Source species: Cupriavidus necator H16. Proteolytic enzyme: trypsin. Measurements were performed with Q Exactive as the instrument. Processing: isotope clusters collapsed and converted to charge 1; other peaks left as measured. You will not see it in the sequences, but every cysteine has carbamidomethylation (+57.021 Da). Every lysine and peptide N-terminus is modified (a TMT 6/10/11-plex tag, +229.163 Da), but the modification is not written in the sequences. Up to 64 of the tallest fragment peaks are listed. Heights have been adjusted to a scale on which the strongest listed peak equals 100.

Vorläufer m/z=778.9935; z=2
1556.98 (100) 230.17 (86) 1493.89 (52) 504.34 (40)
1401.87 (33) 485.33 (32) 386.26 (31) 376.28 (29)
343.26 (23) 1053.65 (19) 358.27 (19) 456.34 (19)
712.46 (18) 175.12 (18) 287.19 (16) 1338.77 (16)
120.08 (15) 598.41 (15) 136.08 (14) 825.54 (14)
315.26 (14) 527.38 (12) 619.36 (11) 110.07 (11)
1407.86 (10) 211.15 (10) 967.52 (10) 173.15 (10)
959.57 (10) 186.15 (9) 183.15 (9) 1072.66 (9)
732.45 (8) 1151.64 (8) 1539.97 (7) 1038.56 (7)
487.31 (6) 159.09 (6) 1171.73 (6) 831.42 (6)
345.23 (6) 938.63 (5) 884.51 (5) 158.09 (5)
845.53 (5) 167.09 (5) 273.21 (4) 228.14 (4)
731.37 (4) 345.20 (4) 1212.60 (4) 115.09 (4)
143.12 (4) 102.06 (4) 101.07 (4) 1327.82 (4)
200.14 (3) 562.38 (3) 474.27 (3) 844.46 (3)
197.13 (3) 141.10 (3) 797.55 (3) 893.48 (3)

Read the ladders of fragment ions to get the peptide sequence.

Precursor m/z 778.9935 at 2+ works out to 1555.972 Da neutral mass.

From a start of water plus a proton (19.018), the y ions read from the C-terminal end:
y1 376.28: +357.26 = K(+229.16)
y2 504.34: +128.06 = Q
y3 619.36: +115.02 = D
y4 732.45: +113.09 = L/I
y5 845.53: +113.08 = L/I
y6 959.57: +114.04 = N
y7 1072.66: +113.09 = L/I
y8 1171.73: +99.07 = V
Between the last y ion and the whole peptide (MH+): 385.25 = tentatively R, or G + V, after taking off the terminal +229.16, order unknown

b ladder, starting at 1.007 for a proton, read from the N-terminus:
b1 287.19: +286.18 = G with the terminal +229.16
b2 386.26: +99.07 = V
b3 485.33: +99.07 = V
b4 598.41: +113.08 = L/I
b5 712.46: +114.05 = N
b6 825.54: +113.08 = L/I
b7 938.63: +113.09 = L/I
b8 1053.65: +115.02 = D
Remaining mass between the last b ion and MH+ - H2O: 485.32 = tentatively K(+229.16) + Q, order unknown

Calculated mass 1555.970 Da; matched peptide GVVINLLDQK. The steps do not tell L from I, so the letters chosen there are not shown by the ladders.

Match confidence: secure
Fragment matches: [(376.28, "y1"), (504.34, "y2"), (619.36, "y3"), (732.45, "y4"), (845.53, "y5"), (959.57, "y6"), (1072.66, "y7"), (1171.73, "y8"), (287.19, "b1"), (386.26, "b2"), (485.33, "b3"), (598.41, "b4"), (712.46, "b5"), (825.54, "b6"), (938.63, "b7"), (1053.65, "b8"), (487.31, "y2-NH3"), (358.27, "a2"), (797.55, "a6"), (1556.98, "precursor"), (101.07, "immonium Q"), (230.17, "intact tag")]